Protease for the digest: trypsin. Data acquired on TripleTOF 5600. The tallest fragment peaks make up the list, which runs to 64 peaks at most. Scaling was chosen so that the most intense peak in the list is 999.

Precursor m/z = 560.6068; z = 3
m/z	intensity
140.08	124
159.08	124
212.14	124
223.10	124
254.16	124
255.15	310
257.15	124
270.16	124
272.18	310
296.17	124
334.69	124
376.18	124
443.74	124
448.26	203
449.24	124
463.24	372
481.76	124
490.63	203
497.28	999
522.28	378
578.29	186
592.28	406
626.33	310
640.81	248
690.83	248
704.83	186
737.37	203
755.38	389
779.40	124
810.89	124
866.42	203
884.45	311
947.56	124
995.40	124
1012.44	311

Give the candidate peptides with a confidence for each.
{"RRPEEQEEEPQPR": "99%"}

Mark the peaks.
y4 497.28; y5 626.33; y6 755.38; b4++ 270.16; b7++ 463.24; b9++ 592.28; b10++ 640.81; b11++ 704.83; y2-NH3 255.15; y6-H2O 737.37; y7-H2O 866.42; b4-NH3 522.28; b6-NH3 779.40